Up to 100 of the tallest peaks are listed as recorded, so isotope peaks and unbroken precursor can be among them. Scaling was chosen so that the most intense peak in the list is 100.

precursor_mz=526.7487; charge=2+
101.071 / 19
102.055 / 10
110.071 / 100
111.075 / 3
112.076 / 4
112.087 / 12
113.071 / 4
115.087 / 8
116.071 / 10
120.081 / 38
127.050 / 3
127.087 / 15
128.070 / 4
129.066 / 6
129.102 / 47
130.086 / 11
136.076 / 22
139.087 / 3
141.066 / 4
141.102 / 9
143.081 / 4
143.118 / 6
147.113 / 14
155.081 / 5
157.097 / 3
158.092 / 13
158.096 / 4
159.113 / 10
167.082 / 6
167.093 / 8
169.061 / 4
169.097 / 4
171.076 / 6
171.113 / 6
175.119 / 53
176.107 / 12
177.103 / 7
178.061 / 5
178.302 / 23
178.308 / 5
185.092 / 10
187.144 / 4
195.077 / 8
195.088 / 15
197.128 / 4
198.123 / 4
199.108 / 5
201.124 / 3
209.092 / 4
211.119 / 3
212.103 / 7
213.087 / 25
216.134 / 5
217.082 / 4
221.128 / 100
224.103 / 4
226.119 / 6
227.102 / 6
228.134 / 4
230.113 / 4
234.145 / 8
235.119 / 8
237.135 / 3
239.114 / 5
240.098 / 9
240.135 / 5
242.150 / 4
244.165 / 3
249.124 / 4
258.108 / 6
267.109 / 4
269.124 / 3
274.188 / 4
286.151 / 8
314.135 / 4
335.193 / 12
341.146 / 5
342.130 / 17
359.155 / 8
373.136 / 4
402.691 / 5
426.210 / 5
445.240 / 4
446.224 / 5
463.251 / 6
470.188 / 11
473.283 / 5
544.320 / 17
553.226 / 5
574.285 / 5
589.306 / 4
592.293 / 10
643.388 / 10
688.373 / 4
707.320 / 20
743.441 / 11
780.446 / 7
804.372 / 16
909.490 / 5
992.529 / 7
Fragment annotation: y1 +K = 147.113, y2 +S = 234.145, y3 +T = 335.193, y4 +Q = 463.251, y5 +E = 592.293, y6 +D = 707.320, y7 +P = 804.372, y7++ = 402.691, b2 +TF = 249.124, y1-H2O = 129.102, y1-NH3 = 130.086, y2-H2O = 216.134, y4-H2O = 445.240, y4-NH3 = 446.224, y5-H2O = 574.285, a2 = 221.128, internal EQT-H2O = 341.146, internal PDE = 342.130, internal EQT = 359.155, internal DEQ = 373.136, internal PDEQ = 470.188, immonium Q = 101.071, immonium E = 102.055, immonium F = 120.081
Possible peptides:
- TFPDEQTSK (confidence 99%)
Mods: none; Formula: C45H69N11O18; Calculated mass: 1051.4822 Da; Precursor error: +0.6 ppm; Matched intensity: 37%; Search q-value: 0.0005; Protein match: Basement membrane-specific heparan sulfate proteoglycan core protein-like (O3P69_003489, A0AAW0UHW4); Order not shown by the fragments: T1-F2

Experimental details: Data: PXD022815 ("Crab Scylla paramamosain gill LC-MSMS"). The sample originates from Scylla paramamosain. The proteins underwent trypsin digestion. Instrument used: Orbitrap Fusion Lumos. Fragmentation used: HCD.